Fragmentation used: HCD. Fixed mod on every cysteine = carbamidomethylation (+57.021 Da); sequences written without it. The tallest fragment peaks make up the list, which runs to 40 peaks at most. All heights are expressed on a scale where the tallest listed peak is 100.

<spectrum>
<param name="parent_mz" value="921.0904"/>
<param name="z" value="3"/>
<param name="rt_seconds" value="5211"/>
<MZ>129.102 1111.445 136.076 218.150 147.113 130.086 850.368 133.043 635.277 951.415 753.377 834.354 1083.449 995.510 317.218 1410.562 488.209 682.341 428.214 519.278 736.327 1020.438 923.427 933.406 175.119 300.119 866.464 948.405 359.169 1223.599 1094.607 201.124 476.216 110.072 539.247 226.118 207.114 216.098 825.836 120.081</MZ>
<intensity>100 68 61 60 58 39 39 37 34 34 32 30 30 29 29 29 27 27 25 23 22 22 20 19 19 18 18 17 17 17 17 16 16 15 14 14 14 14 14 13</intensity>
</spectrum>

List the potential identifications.
SRDEFTNTCPSDKEVEIAYSDVAK
Confidence: 0.99
Other candidates: none found

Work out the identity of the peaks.
120.081,imm. F
129.102,y1-H2O
130.086,y1-NH3
133.043,imm. C(cam)
136.076,imm. Y
147.113,y1
201.124,y2-NH3
216.098,int. TN
218.150,y2
300.119,int. PSD
317.218,y3
359.169,b3
428.214,int. PSDK
476.216,b8²⁺
488.209,b4
519.278,y5
635.277,b5
682.341,y6
736.327,b6
753.377,y7
825.836,b14-NH3²⁺
834.354,b14²⁺
850.368,b7
866.464,y8
923.427,a8
933.406,b8-H2O
948.405,b16²⁺
951.415,b8
995.510,y9
1083.449,a9
1111.445,b9
1410.562,b12

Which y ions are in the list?
y1, y2, y3, y5, y6, y7, y8 and y9.

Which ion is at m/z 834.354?
m/z 834.354 corresponds to b14²⁺, i.e. the first 14 residues (SRDEFTNTCPSDKE), charge 2+.

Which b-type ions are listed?
b3, b4, b5, b6, b7, b8, b9, b12, b14 and b16.